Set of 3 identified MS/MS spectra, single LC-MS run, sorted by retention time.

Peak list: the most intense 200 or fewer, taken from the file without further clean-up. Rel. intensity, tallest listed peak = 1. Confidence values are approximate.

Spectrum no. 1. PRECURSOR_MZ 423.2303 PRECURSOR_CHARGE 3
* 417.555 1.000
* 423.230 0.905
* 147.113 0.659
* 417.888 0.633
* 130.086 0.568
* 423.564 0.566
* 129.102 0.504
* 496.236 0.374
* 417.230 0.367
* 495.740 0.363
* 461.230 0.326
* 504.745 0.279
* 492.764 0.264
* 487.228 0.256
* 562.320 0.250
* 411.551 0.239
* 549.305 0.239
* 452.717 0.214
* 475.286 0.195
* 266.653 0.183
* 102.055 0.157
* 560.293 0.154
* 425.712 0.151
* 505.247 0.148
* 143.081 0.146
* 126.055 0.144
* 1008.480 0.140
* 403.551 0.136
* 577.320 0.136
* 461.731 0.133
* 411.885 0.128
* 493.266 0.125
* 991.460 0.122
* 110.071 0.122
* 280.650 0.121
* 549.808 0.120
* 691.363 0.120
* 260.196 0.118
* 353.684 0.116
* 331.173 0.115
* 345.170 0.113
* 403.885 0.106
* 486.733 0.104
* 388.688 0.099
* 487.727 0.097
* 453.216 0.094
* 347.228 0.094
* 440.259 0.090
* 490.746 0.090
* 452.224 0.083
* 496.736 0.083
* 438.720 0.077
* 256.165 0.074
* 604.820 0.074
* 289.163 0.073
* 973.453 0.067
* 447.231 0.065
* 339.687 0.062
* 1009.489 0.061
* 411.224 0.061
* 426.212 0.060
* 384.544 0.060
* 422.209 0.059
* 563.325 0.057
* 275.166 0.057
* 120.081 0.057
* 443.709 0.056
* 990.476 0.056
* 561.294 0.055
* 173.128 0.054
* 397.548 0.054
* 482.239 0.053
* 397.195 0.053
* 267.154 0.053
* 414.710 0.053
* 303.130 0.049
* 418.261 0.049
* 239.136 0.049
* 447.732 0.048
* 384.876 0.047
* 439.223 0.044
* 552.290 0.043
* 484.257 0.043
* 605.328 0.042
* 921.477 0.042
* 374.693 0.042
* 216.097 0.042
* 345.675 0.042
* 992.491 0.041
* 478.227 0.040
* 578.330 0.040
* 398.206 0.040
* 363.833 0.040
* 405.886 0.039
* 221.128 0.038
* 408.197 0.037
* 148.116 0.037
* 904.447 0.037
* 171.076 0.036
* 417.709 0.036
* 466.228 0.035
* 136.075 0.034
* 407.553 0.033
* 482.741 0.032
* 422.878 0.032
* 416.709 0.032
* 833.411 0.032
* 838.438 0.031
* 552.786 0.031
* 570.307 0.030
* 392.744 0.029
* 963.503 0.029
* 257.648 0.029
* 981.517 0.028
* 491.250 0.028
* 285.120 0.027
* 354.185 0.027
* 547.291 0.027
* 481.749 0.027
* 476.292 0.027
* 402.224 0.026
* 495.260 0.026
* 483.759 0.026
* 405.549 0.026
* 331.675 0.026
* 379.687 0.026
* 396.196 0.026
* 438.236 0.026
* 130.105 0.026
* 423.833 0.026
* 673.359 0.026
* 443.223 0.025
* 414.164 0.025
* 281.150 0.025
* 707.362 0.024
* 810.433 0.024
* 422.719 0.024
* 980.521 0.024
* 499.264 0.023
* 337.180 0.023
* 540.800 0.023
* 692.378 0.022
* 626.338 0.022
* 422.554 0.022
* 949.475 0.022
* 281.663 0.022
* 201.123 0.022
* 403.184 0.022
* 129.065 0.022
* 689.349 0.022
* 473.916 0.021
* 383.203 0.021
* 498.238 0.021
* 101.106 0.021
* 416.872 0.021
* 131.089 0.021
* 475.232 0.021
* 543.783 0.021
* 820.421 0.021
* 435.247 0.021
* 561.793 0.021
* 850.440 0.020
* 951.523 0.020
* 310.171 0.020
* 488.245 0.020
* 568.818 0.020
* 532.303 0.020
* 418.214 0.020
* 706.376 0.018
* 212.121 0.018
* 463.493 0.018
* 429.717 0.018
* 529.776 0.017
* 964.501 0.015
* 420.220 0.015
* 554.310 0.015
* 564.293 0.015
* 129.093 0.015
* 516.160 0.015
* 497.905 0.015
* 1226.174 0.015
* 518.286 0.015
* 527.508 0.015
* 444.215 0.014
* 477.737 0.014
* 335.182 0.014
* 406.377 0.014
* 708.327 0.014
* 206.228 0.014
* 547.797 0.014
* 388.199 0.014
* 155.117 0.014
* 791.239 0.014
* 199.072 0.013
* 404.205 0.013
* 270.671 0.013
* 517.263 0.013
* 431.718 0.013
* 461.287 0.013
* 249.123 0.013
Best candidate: (+42.01)-QIRHESGASIK (prob. 99%)
Mass error: +0.8 ppm | Intensity explained: 69% | Protein's organism: Homo sapiens | Neutral mass: 1266.669 Da
Annotation: precursor-NH3+++ (417.555), precursor+++ (423.230), y1 (147.113), precursor-NH3+++ isotope (417.888), y1-NH3 (130.086), precursor+++ isotope (423.564), y1-H2O (129.102), b9-NH3++ (496.236), precursor-H2O+++ (417.230), b9-H2O++ (495.740), b8++ (461.230), b9++ (504.745), y9++ (492.764), y6 (562.320), y10++ (549.305), b8-NH3++ (452.717), y5 (475.286), imm E (102.055), b4-NH3 (560.293), b7++ (425.712), b9++ isotope (505.247), a1 (143.081), b9 (1008.480), b4 (577.320), b8++ isotope (461.731), y9++ isotope (493.266), b9-NH3 (991.460), imm H (110.071), b4-NH3++ (280.650), y10++ isotope (549.808), y7 (691.363), y2 (260.196), b5++ (353.684), b5-NH3++ (345.170), b6-NH3++ (388.688), b8-NH3++ isotope (453.216), y3 (347.228), b3 (440.259), b8-H2O++ (452.224), b9-NH3++ isotope (496.736), a2 (256.165), b4++ (289.163), b9 isotope (1009.489), b7++ isotope (426.212), y6 isotope (563.325), b9-H2O (990.476), b4-NH3 isotope (561.294), y8++ (414.710), int. SGAS (303.130), y4 (418.261), int. SGA (216.097), b5-NH3++ isotope (345.675), y1 isotope (148.116), b1 (171.076), b7-H2O++ (416.709), b5++ isotope (354.185), y5 isotope (476.292), y9-H2O++ (483.759), y1-H2O isotope (130.105), b4-NH3++ isotope (281.150), y7-H2O++ (337.180), y6++ (281.663), y4-NH3++ (201.123), int. GA (129.065), imm K (101.106), y1-NH3 isotope (131.089), b3-NH3++ (212.121), b6-H2O++ (388.199)

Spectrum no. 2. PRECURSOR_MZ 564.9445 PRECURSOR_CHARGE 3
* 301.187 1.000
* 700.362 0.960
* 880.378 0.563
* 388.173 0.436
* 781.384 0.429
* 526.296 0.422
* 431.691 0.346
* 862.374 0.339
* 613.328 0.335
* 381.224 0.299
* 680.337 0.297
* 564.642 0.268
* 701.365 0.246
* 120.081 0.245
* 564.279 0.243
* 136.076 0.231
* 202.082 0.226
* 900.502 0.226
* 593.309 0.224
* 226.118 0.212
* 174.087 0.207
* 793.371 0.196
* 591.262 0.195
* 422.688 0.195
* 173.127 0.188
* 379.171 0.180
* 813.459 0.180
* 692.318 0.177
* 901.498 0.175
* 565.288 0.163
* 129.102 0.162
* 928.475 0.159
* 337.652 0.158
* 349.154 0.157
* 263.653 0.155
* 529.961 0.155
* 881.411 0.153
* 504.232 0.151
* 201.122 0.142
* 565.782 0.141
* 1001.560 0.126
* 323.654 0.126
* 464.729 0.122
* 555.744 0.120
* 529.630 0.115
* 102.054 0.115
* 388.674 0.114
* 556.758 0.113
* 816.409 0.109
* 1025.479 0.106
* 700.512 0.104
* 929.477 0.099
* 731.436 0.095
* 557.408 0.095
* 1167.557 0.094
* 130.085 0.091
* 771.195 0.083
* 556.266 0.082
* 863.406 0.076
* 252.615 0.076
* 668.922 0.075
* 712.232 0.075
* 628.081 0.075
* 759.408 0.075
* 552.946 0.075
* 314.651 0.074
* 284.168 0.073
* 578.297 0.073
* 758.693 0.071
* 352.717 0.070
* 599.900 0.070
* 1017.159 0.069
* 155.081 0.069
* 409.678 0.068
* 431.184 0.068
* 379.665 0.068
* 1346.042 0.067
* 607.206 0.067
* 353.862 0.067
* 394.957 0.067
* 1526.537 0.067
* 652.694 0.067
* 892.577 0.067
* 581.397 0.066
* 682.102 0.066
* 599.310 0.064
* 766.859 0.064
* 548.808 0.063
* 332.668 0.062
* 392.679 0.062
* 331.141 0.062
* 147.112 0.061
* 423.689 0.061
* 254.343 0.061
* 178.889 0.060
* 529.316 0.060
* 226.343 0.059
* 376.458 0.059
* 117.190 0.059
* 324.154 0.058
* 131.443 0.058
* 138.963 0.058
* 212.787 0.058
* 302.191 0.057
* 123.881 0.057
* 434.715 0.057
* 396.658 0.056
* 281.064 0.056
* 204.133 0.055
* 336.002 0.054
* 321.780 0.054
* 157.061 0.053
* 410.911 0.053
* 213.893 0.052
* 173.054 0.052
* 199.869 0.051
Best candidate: ERAM(+15.99)STTSISSPQPGK (prob. 99%)
Mass error: -1.9 ppm | Intensity explained: 38% | Protein's organism: Homo sapiens | Neutral mass: 1691.812 Da
Annotation: y3 (301.187), y7 (700.362), b8 (880.378), b7-H2O++ (388.173), y5 (526.296), b8-H2O++ (431.691), b8-H2O (862.374), y6 (613.328), y7 isotope (701.365), b5 (591.262), y8 (813.459), y1-H2O (129.102), b6-H2O++ (337.652), y5++ (263.653), b4 (504.232), a1 (102.054), b7-H2O++ isotope (388.674), y1-NH3 (130.085), b4++ (252.615), y1 (147.112), y3 isotope (302.191), y2 (204.133)

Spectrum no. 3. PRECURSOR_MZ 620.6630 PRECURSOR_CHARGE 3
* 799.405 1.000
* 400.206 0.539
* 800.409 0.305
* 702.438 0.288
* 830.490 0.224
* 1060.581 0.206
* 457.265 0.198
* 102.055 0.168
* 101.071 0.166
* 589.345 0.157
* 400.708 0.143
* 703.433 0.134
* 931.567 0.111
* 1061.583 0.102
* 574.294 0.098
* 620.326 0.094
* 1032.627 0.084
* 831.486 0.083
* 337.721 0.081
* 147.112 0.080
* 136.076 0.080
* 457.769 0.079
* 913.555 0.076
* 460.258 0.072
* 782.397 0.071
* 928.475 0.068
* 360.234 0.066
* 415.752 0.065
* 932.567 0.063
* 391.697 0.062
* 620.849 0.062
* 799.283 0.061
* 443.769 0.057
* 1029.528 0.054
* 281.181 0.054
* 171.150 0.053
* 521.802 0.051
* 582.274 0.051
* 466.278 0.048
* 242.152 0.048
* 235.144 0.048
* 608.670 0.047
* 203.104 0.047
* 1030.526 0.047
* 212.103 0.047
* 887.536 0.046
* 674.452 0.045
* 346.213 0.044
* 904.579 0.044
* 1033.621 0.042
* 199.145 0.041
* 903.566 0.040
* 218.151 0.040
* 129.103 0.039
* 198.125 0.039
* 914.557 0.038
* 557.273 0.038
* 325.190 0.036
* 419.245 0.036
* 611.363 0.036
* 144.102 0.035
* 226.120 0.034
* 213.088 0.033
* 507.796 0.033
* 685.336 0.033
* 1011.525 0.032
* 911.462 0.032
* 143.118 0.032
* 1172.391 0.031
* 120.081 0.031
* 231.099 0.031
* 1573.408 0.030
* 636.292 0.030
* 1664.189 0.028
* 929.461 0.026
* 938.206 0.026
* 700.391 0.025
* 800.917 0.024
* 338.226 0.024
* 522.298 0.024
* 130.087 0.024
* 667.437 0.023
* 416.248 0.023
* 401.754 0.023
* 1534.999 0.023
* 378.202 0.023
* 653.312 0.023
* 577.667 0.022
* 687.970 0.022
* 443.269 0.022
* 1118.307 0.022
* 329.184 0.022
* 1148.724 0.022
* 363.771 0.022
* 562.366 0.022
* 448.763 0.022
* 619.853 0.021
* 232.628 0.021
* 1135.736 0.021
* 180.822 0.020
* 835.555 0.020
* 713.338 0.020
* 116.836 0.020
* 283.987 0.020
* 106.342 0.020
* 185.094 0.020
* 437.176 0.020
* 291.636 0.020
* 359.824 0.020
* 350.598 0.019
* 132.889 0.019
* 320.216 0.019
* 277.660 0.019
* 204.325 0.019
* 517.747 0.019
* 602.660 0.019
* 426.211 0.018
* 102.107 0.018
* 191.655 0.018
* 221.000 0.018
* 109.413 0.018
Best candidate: YVRGLLQTEPQNNQAK selected as M+1 (prob. 90%)
Intensity explained: 61% | Protein's organism: Homo sapiens | Neutral mass: 1858.967 Da (M+1 peak)
Annotation: y7 (799.405), y7++ (400.206), y7 isotope (800.409), b6 (702.438), b7 (830.490), b9 (1060.581), b8-H2O++ (457.265), imm E (102.055), imm Q (101.071), b5 (589.345), y7++ isotope (400.708), b9 isotope (1061.583), y5 (574.294), b7 isotope (831.486), y1 (147.112), imm Y (136.076), b8-H2O++ isotope (457.769), y4 (460.258), b7++ (415.752), y7-NH3++ (391.697), b8++ (466.278), int. LQ (242.152), a2 (235.144), int. TE-CO (203.104), y3 (346.213), y2 (218.151), y1-H2O (129.103), int. PQ-CO (198.125), y5-NH3 (557.273), b3 (419.245), int. PQ (226.120), int. TE-H2O (213.088), y6-NH3 (685.336), int. TE (231.099), y1-NH3 (130.087), y3-NH3 (329.184)

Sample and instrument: Derived from Homo sapiens. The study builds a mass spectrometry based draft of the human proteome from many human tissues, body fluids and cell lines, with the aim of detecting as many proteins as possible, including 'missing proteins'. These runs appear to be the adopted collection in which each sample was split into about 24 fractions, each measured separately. Proteins were proteolysed with trypsin. Fragmentation | HCD.